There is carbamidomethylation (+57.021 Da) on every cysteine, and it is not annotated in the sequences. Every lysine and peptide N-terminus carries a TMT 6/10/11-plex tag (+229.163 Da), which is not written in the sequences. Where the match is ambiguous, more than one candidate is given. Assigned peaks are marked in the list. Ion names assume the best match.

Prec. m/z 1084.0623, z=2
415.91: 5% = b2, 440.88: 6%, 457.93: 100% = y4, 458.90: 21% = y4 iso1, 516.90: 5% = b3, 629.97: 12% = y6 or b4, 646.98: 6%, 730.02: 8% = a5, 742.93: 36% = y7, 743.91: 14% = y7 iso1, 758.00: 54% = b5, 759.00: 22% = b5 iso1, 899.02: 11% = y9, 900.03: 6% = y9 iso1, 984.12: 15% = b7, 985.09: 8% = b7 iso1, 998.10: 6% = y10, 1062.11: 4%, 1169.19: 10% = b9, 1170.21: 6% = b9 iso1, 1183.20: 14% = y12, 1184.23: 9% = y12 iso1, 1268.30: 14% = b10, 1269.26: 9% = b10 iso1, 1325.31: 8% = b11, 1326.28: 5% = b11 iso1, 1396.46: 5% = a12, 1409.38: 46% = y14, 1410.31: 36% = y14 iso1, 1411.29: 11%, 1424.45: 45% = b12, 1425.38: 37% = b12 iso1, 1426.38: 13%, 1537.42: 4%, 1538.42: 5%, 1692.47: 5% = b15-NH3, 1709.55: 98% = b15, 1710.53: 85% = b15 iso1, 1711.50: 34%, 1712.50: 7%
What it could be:
  GETLQPEGQVGVP(+15.99)GDP(+15.99)GLR 60%
Precursor neutral mass: 2166.110 Da

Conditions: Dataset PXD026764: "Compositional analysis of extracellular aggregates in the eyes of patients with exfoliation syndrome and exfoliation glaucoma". Source species: Homo sapiens. Lens capsule and aqueous humor from cataract surgery patients with exfoliation syndrome or exfoliation glaucoma were compared with cataract controls using TMT proteomics. The aim was to define the composition of exfoliation material and find biomarkers. Sample conditions: material: lens capsule; fraction: 17% acetonitrile elution step. Proteins were proteolysed with trypsin. Which instrument and fragmentation? Orbitrap Fusion and CID. Low-resolution MS/MS; allow 0.5 m/z on fragment masses.